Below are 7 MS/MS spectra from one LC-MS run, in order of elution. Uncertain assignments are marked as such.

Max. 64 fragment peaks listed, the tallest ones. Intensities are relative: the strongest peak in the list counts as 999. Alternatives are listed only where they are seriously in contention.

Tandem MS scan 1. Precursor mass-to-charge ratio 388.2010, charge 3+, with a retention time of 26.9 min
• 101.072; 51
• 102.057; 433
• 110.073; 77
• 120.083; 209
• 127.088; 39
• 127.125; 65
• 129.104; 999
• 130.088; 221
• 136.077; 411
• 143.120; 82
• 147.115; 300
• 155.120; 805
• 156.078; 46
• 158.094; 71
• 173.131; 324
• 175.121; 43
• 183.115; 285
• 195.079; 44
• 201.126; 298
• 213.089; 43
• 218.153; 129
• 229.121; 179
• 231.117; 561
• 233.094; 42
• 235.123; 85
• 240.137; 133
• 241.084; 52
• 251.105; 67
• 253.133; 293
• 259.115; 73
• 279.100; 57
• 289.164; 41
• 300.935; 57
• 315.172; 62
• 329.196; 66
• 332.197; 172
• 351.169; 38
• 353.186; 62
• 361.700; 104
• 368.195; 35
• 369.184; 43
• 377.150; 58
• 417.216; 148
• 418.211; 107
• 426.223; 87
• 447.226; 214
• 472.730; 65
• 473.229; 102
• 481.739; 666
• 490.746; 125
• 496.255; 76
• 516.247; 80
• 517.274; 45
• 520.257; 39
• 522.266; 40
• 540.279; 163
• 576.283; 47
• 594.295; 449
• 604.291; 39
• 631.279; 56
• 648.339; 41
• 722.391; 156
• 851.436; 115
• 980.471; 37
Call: unknown

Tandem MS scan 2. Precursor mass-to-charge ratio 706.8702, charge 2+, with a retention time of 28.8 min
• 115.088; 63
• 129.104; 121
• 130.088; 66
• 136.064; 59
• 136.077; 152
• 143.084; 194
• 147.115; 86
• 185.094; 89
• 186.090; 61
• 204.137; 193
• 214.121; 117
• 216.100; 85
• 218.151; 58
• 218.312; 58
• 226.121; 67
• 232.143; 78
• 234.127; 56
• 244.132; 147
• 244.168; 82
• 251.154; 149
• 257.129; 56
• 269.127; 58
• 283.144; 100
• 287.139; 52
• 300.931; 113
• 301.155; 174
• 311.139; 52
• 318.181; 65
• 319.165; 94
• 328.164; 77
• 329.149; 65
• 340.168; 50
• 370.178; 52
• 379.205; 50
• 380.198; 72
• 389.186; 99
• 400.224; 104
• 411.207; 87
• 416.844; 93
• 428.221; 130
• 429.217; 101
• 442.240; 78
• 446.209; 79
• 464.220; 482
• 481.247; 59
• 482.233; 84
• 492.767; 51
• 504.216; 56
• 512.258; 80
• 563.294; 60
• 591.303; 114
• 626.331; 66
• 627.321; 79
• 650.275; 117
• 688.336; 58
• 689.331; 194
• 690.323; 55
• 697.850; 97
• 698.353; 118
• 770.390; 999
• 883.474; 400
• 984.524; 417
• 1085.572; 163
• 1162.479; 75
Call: AAANTTLP[Oxidation]HSSGAAK
Probability: 0.35
Alternatives: AAANTTLPH[Oxidation]SSGAAK - 0.35
Same sequence; the site is what is uncertain.
Peak assignments under the best match: a2 115.09, y1-H2O 129.10, y1-NH3 130.09, b2 143.08, y1 147.12, internal AN 186.09, b3 214.12, internal NT 216.10, y2 218.15, internal AAN 257.13, internal ANT-H2O 269.13, internal ANT 287.14, b4-NH3 311.14, b4 328.16, b5-H2O 411.21, b5 429.22, y9²⁺ 442.24, b10-NH3²⁺ 482.23, y10²⁺ 492.77, b6-H2O 512.26, y12-H2O²⁺ 591.30, y13-NH3²⁺ 627.32, prec-NH3²⁺ 698.35, y8 770.39, y9 883.47, y10 984.52, y11 1085.57

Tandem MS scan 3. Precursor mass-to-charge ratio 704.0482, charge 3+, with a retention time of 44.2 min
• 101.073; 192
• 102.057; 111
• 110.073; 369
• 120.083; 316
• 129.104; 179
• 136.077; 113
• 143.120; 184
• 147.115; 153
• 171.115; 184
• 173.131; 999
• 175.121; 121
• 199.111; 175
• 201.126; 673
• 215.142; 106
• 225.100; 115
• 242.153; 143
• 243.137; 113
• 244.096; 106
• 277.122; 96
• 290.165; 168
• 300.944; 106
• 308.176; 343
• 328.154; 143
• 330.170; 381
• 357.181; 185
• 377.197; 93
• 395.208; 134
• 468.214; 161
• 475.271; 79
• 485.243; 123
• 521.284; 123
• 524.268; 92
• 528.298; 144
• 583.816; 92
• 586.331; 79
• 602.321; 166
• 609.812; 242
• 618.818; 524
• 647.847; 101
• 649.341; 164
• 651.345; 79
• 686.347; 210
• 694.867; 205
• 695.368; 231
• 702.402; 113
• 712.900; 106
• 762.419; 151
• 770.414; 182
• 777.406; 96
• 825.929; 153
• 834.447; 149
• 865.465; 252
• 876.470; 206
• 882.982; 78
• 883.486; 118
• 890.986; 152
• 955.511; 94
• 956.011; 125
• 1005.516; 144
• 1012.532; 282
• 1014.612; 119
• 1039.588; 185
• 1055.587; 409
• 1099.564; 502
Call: SLELQDLQQPEVKP[Oxidation]NEVK
Probability: 0.30
Alternatives: SLELQDLQQP[Oxidation]EVKPNEVK - 0.10
Same sequence; the site is what is uncertain.
Peak assignments under the best match: imm Q 101.07, imm E 102.06, y1-H2O 129.10, y1 147.12, a2 173.13, b2 201.13, b3 330.17, internal LQD 357.18, internal QDLQ 485.24, y9²⁺ 528.30, y10-NH3²⁺ 583.82, y5 602.32, y11-NH3²⁺ 647.85, b6 686.35, y12²⁺ 712.90, y13²⁺ 770.41, y14-NH3²⁺ 825.93, y14²⁺ 834.45, y15²⁺ 890.99, y16²⁺ 955.51, y16²⁺ M+1 956.01, y9 1055.59

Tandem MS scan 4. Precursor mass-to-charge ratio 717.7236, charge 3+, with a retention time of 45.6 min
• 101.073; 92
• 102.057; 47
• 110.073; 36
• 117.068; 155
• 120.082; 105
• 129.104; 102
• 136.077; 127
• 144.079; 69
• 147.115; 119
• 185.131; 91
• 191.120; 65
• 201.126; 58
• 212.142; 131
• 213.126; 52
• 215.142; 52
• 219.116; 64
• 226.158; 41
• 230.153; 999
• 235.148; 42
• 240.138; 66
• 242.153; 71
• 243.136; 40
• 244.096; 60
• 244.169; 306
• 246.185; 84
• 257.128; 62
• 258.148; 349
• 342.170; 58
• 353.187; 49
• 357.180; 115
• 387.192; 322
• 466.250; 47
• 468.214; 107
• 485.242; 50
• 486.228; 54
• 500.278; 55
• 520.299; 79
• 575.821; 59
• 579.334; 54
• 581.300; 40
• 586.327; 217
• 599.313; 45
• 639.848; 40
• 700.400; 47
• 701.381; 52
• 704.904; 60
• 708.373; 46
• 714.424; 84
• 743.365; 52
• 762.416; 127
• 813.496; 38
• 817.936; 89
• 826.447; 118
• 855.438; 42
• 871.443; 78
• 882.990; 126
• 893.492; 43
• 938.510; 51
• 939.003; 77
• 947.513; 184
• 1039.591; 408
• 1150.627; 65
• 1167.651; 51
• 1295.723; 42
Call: [Carbamidomethyl]-SLELQDLQQPEVKPNEVK
Probability: 0.70
Peak assignments: imm Q 101.07, imm E 102.06, a1 117.07, y1-H2O 129.10, y1 147.12, internal LE-CO 215.14, internal KP 226.16, a2 230.15, b2-H2O 240.14, internal LQ 242.15, internal LE 243.14, internal QD 244.10, y2 246.19, internal QQ 257.13, b2 258.15, internal LQD 357.18, b3 387.19, internal QDLQ 485.24, internal ELQD 486.23, b4 500.28, y9²⁺ 520.30, y10-NH3²⁺ 575.82, y5 586.33, y11-NH3²⁺ 639.85, y12²⁺ 704.90, y6 714.42, b6 743.37, y13²⁺ 762.42, y7 813.50, y14-NH3²⁺ 817.94, y14²⁺ 826.45, y15²⁺ 882.99, y16-H2O²⁺ 938.51, y16-NH3²⁺ 939.00, y16²⁺ 947.51, y9 1039.59, y10-NH3 1150.63, y10 1167.65, y11 1295.72

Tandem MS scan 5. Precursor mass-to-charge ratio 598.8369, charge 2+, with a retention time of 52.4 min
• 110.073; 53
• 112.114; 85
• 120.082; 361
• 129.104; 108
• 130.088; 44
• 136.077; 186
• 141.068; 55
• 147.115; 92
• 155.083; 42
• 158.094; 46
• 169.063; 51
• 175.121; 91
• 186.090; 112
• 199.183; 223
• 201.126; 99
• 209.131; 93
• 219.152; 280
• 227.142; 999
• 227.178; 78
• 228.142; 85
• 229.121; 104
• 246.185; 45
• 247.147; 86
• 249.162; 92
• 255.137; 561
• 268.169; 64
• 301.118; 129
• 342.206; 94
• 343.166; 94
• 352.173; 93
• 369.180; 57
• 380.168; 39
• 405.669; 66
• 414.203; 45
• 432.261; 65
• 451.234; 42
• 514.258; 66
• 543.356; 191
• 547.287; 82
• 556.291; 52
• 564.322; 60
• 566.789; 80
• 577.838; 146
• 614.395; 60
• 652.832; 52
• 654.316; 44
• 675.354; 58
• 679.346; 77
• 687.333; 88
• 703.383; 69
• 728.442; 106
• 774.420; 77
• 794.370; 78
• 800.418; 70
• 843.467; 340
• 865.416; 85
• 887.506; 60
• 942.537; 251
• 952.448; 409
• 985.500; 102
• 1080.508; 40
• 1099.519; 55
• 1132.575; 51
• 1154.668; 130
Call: [Delta:H(2)C(2)]-DLVDNAPSIVK
Probability: 0.75
Peak assignments: y1-H2O 129.10, y1-NH3 130.09, y1 147.12, a2 227.14, y2 246.19, b2 255.14, internal DNA 301.12, y5 543.36, y6 614.40, b6 654.32, y7 728.44, y8 843.47, y9 942.54

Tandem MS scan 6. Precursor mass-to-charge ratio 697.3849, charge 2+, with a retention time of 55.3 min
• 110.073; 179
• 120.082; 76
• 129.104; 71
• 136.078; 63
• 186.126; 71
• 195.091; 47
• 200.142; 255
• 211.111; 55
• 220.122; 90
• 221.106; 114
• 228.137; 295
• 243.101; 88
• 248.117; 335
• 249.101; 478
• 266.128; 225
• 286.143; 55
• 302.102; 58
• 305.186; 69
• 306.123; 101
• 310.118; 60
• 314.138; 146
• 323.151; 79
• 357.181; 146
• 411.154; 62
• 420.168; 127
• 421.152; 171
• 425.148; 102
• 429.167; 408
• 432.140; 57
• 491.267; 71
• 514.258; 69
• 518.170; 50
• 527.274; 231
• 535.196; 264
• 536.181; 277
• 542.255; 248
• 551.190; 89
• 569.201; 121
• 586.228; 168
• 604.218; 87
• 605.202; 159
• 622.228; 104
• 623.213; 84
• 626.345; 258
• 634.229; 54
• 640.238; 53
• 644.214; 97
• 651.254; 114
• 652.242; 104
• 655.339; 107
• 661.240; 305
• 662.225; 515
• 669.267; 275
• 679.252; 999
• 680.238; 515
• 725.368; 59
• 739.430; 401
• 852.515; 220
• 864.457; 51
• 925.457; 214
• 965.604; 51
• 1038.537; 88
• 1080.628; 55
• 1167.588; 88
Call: [Formyl]-VDADLIIVGAHSR
Probability: 0.85
Peak assignments: imm H 110.07, internal VGA 228.14, b2 243.10, internal GAH 266.13, a3 286.14, internal DAD 302.10, b3 314.14, b4-H2O 411.15, b4 429.17, a5 514.26, y5 527.27, b5 542.26, y6 626.35, b6 655.34, y7 739.43, y8 852.52, y9 965.60, y10 1080.63

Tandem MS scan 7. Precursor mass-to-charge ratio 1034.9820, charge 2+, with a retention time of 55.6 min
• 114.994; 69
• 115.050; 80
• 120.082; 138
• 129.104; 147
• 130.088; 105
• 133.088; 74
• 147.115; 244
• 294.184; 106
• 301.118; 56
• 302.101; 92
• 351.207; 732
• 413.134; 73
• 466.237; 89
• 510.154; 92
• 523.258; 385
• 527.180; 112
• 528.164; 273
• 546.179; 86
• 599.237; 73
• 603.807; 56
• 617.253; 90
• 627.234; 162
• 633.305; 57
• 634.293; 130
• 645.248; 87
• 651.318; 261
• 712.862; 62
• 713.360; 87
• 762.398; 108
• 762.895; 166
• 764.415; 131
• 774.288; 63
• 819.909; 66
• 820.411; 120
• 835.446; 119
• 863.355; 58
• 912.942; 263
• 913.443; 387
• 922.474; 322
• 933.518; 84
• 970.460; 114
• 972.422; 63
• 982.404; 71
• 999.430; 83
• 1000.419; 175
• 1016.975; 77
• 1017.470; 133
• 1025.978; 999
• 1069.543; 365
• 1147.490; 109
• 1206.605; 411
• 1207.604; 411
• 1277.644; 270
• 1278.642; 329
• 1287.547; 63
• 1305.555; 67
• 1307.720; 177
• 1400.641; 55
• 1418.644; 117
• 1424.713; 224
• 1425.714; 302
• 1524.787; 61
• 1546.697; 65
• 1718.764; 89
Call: EN[Deamidated]GEDVFAHFSAIQGDGFK
Probability: 0.98
Peak assignments: imm F 120.08, y1-H2O 129.10, y1-NH3 130.09, y1 147.12, y2 294.18, internal QGD 301.12, b3 302.10, y3 351.21, b4-H2O 413.13, y4 466.24, y5 523.26, b5-H2O 528.16, b5 546.18, y11²⁺ 603.81, a6 617.25, b6-H2O 627.23, y6-H2O 633.31, y6-NH3 634.29, b6 645.25, y6 651.32, y13²⁺ 712.86, y13²⁺ M+1 713.36, y14²⁺ 762.40, y14²⁺ M+1 762.90, y15²⁺ 819.91, y15²⁺ M+1 820.41, y8 835.45, b8 863.36, y17²⁺ 912.94, y17²⁺ M+1 913.44, y9 922.47, y18²⁺ 970.46, a9 972.42, b9-H2O 982.40, b9 1000.42, prec-H2O²⁺ 1025.98, y10 1069.54, b10 1147.49, y11 1206.61, y11 M+1 1207.60, y12 1277.64, y12 M+1 1278.64, b12-H2O 1287.55, b12 1305.56, b13-H2O 1400.64, b13 1418.64, y13 1424.71, y13 M+1 1425.71, b14 1546.70, b16 1718.76

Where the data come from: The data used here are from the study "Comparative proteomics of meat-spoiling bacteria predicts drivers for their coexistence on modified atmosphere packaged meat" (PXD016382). Experimental condition: material: bacterial cells; medium: meat simulation medium; time: exponential growth phase. The protease here was trypsin. The measurements used Q Exactive HF-X as the mass spectrometer and HCD for fragmentation.